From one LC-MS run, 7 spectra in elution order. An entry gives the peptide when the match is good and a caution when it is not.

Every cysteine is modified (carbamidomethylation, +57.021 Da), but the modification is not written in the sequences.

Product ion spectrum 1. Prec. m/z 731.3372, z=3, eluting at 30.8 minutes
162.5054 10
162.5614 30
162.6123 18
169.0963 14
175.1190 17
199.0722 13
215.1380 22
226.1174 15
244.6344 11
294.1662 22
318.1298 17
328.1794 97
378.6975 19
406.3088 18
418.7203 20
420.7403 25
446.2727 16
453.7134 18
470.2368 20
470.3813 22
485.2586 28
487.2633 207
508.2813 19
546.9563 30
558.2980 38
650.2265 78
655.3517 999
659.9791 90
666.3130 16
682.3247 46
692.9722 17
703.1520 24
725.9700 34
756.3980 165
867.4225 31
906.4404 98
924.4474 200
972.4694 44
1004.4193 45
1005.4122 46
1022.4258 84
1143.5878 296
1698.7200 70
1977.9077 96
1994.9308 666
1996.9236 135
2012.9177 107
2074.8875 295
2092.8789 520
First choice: ELVRQNS[+79.9663]DPTSETPAPQSR
P(correct): 90%
Calculated mass: 2190.9907 Da; Stretches of unproven order: E1-D8, P9-T10, S11-E12, P16-S18
Fragment annotation:
162.5054 10 unassigned
162.5614 30 unassigned
162.6123 18 unassigned
169.0963 14 int(PA)
175.1190 17 y1+
199.0722 13 unassigned
215.1380 22 a2+
226.1174 15 int(PQ)
244.6344 11 unassigned
294.1662 22 unassigned
318.1298 17 int(TSE)
328.1794 97 y6++
378.6975 19 y7++
406.3088 18 unassigned
418.7203 20 unassigned
420.7403 25 unassigned
446.2727 16 unassigned
453.7134 18 unassigned
470.2368 20 y4-NH3+
470.3813 22 unassigned
485.2586 28 unassigned
487.2633 207 y4+
508.2813 19 unassigned
546.9563 30 unassigned
558.2980 38 y5+
650.2265 78 unassigned
655.3517 999 y6+
659.9791 90 unassigned
666.3130 16 unassigned
682.3247 46 unassigned
692.9722 17 unassigned
703.1520 24 unassigned
725.9700 34 unassigned
756.3980 165 y7+
867.4225 31 y8-H2O+
906.4404 98 unassigned
924.4474 200 b8-H3PO4+
972.4694 44 y9+
1004.4193 45 b8-H2O+
1005.4122 46 b8-NH3+
1022.4258 84 b8+
1143.5878 296 unassigned
1698.7200 70 unassigned
1977.9077 96 unassigned
1994.9308 666 unassigned
1996.9236 135 unassigned
2012.9177 107 unassigned
2074.8875 295 unassigned
2092.8789 520 unassigned

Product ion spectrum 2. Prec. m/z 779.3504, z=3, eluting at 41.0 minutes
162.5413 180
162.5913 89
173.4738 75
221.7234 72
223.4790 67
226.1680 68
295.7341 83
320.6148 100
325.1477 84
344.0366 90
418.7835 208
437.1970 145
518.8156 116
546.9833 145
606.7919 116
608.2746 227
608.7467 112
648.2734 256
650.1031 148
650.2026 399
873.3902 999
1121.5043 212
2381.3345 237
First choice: KRYS[+79.9663]YLTEPGTSPQSPCER
P(correct): 20%
Other contenders: KRYSY[+79.9663]LTEPGTSPQSPCER, 20%; KRY[+79.9663]SYLTEPGTSPQSPCER, 20%
Fragment annotation (first sequence):
162.5413 180 unassigned
162.5913 89 unassigned
173.4738 75 unassigned
221.7234 72 unassigned
223.4790 67 unassigned
226.1680 68 unassigned
295.7341 83 unassigned
320.6148 100 unassigned
325.1477 84 unassigned
344.0366 90 unassigned
418.7835 208 unassigned
437.1970 145 y7++
518.8156 116 unassigned
546.9833 145 unassigned
606.7919 116 unassigned
608.2746 227 y11++
608.7467 112 unassigned
648.2734 256 y5+
650.1031 148 unassigned
650.2026 399 unassigned
873.3902 999 y7+
1121.5043 212 b8+
2381.3345 237 unassigned

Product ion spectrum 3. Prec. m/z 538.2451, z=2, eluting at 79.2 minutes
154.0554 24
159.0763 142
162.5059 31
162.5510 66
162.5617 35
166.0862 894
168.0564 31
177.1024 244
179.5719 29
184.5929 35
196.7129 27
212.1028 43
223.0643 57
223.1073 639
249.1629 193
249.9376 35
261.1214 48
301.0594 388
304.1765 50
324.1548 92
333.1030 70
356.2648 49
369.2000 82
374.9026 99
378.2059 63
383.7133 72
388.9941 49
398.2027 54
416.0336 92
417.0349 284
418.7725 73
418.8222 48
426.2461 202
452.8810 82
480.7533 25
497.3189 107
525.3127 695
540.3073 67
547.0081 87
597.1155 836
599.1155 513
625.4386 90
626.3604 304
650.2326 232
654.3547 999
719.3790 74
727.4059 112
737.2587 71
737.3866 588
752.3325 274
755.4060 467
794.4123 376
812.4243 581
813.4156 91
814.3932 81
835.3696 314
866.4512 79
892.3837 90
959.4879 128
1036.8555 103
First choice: RSLS[+79.9663]VETGF
P(correct): 85%
Other contenders: RS[+79.9663]LSVETGF, 15%
Calculated mass: 1074.4747 Da; Stretches of unproven order: R1-E6
Fragment annotation (first sequence):
154.0554 24 unassigned
159.0763 142 int(TG)
162.5059 31 unassigned
162.5510 66 unassigned
162.5617 35 unassigned
166.0862 894 y1+
168.0564 31 unassigned
177.1024 244 unassigned
179.5719 29 unassigned
184.5929 35 unassigned
196.7129 27 unassigned
212.1028 43 unassigned
223.0643 57 unassigned
223.1073 639 y2+
249.1629 193 unassigned
249.9376 35 unassigned
261.1214 48 unassigned
301.0594 388 unassigned
304.1765 50 unassigned
324.1548 92 y3+
333.1030 70 unassigned
356.2648 49 unassigned
369.2000 82 unassigned
374.9026 99 unassigned
378.2059 63 b7-H3PO4++
383.7133 72 unassigned
388.9941 49 unassigned
398.2027 54 unassigned
416.0336 92 unassigned
417.0349 284 unassigned
418.7725 73 unassigned
418.8222 48 unassigned
426.2461 202 b4-H3PO4+
452.8810 82 unassigned
480.7533 25 unassigned
497.3189 107 unassigned
525.3127 695 b5-H3PO4+
540.3073 67 unassigned
547.0081 87 unassigned
597.1155 836 unassigned
599.1155 513 unassigned
625.4386 90 unassigned
626.3604 304 unassigned
650.2326 232 unassigned
654.3547 999 b6-H3PO4+
719.3790 74 unassigned
727.4059 112 unassigned
737.2587 71 unassigned
737.3866 588 unassigned
752.3325 274 b6+
755.4060 467 b7-H3PO4+
794.4123 376 unassigned
812.4243 581 b8-H3PO4+
813.4156 91 unassigned
814.3932 81 unassigned
835.3696 314 b7-H2O+
866.4512 79 unassigned
892.3837 90 b8-H2O+
959.4879 128 unassigned
1036.8555 103 unassigned

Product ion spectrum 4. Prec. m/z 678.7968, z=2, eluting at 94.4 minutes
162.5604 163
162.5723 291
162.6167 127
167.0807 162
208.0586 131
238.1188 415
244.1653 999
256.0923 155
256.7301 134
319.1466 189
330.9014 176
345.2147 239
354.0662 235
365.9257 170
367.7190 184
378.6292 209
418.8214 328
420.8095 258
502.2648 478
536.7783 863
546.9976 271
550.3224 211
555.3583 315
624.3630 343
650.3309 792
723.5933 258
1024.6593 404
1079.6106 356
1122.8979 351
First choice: DAS[+79.9663]PAIS[+79.9663]PLTPK
P(correct): 99%
Calculated mass: 1355.5775 Da; Stretches of unproven order: D1-S3, P4-S7, P8-L9, P11-K12
Fragment annotation:
162.5604 163 unassigned
162.5723 291 unassigned
162.6167 127 unassigned
167.0807 162 unassigned
208.0586 131 unassigned
238.1188 415 unassigned
244.1653 999 y2+
256.0923 155 b3-H3PO4+
256.7301 134 unassigned
319.1466 189 unassigned
330.9014 176 unassigned
345.2147 239 y3+
354.0662 235 b3+
365.9257 170 unassigned
367.7190 184 unassigned
378.6292 209 unassigned
418.8214 328 unassigned
420.8095 258 unassigned
502.2648 478 y9++
536.7783 863 y10-H3PO4++
546.9976 271 unassigned
550.3224 211 unassigned
555.3583 315 y5+
624.3630 343 y6-H3PO4+
650.3309 792 unassigned
723.5933 258 unassigned
1024.6593 404 unassigned
1079.6106 356 unassigned
1122.8979 351 unassigned

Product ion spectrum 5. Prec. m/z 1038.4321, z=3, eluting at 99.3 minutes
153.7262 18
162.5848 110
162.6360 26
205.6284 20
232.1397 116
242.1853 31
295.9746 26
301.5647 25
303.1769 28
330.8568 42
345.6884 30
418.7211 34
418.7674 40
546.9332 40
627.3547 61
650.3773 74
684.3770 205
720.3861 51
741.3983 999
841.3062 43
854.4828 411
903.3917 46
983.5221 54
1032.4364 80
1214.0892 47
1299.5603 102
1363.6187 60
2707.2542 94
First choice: KLPPEEEGS[+79.9663]EGEVS[+79.9663]EEDEEIGGGGPLAGR
P(correct): 90%
Calculated mass: 3112.2799 Da; Stretches of unproven order: K1-L2, P3-E18, G23-L26, G28-R29
Fragment annotation:
153.7262 18 unassigned
162.5848 110 unassigned
162.6360 26 unassigned
205.6284 20 unassigned
232.1397 116 y2+
242.1853 31 b2+
295.9746 26 unassigned
301.5647 25 unassigned
303.1769 28 y3+
330.8568 42 unassigned
345.6884 30 unassigned
418.7211 34 unassigned
418.7674 40 unassigned
546.9332 40 unassigned
627.3547 61 y7+
650.3773 74 unassigned
684.3770 205 y8+
720.3861 51 unassigned
741.3983 999 y9+
841.3062 43 unassigned
854.4828 411 y10+
903.3917 46 unassigned
983.5221 54 y11+
1032.4364 80 precursor-H2O+++
1214.0892 47 unassigned
1299.5603 102 unassigned
1363.6187 60 unassigned
2707.2542 94 unassigned

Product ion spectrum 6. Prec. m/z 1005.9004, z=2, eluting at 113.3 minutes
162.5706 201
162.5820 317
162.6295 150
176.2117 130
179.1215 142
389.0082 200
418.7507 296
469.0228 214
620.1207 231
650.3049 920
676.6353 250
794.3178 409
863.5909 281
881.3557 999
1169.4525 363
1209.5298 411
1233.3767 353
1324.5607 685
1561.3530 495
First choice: S[+79.9663]SLTSMDSQLSGCWESR
P(correct): 30%
Other contenders: SSLT[+79.9663]SMDSQLSGCWESR, 25%; SSLTS[+79.9663]MDSQLSGCWESR, 20%; SS[+79.9663]LTSMDSQLSGCWESR, 15%
Fragment annotation (first sequence):
162.5706 201 unassigned
162.5820 317 unassigned
162.6295 150 unassigned
176.2117 130 unassigned
179.1215 142 unassigned
389.0082 200 unassigned
418.7507 296 unassigned
469.0228 214 unassigned
620.1207 231 unassigned
650.3049 920 unassigned
676.6353 250 unassigned
794.3178 409 y6+
863.5909 281 unassigned
881.3557 999 y7+
1169.4525 363 unassigned
1209.5298 411 y10+
1233.3767 353 unassigned
1324.5607 685 y11+
1561.3530 495 unassigned

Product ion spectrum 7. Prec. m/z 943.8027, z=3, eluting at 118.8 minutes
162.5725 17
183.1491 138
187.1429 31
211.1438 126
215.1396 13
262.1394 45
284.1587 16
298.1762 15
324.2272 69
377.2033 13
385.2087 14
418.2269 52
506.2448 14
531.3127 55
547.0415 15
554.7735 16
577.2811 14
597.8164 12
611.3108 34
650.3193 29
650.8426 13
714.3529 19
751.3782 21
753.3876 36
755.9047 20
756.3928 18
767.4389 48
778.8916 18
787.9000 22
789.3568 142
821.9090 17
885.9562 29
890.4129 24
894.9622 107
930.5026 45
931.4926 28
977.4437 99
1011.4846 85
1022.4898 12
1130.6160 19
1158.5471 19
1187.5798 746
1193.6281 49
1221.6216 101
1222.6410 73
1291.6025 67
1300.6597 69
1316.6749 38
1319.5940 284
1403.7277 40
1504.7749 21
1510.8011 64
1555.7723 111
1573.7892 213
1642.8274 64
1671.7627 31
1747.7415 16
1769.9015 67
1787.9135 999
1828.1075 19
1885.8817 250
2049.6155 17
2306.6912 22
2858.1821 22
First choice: LSQDNRVES[+79.9663]PIPILPLSTPDAETEK
P(correct): 98%
Calculated mass: 2828.3845 Da; Stretches of unproven order: L1-R6, V7-I11, P12-I13, P15-L16, P19-D20, T23-K25
Fragment annotation:
162.5725 17 unassigned
183.1491 138 unassigned
187.1429 31 unassigned
211.1438 126 unassigned
215.1396 13 unassigned
262.1394 45 unassigned
284.1587 16 unassigned
298.1762 15 int(PLS)
324.2272 69 int(IPI)
377.2033 13 y3+
385.2087 14 unassigned
418.2269 52 unassigned
506.2448 14 y4+
531.3127 55 unassigned
547.0415 15 unassigned
554.7735 16 b10-H3PO4++
577.2811 14 y5+
597.8164 12 unassigned
611.3108 34 b11-H3PO4++
650.3193 29 unassigned
650.8426 13 y12++
714.3529 19 b6+
751.3782 21 unassigned
753.3876 36 unassigned
755.9047 20 y14++
756.3928 18 unassigned
767.4389 48 unassigned
778.8916 18 unassigned
787.9000 22 unassigned
789.3568 142 y7+
821.9090 17 b14++
885.9562 29 unassigned
890.4129 24 y8+
894.9622 107 unassigned
930.5026 45 unassigned
931.4926 28 unassigned
977.4437 99 y9+
1011.4846 85 b9-H3PO4+
1022.4898 12 unassigned
1130.6160 19 unassigned
1158.5471 19 unassigned
1187.5798 746 y11+
1193.6281 49 unassigned
1221.6216 101 b11-H3PO4+
1222.6410 73 unassigned
1291.6025 67 a11+
1300.6597 69 y12+
1316.6749 38 unassigned
1319.5940 284 b11+
1403.7277 40 unassigned
1504.7749 21 unassigned
1510.8011 64 y14+
1555.7723 111 unassigned
1573.7892 213 unassigned
1642.8274 64 b14+
1671.7627 31 unassigned
1747.7415 16 unassigned
1769.9015 67 unassigned
1787.9135 999 unassigned
1828.1075 19 unassigned
1885.8817 250 unassigned
2049.6155 17 unassigned
2306.6912 22 unassigned
2858.1821 22 unassigned

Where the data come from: Species sampled: Carassius carassius. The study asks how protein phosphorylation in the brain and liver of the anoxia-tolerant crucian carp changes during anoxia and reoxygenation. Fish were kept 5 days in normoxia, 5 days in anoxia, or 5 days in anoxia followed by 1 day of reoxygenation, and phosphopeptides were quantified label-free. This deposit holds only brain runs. The sample: material: brain; extract: phosphopeptides (TiO2 enrichment). The protein sample was treated with trypsin for digestion. Analysis was carried out on Q Exactive.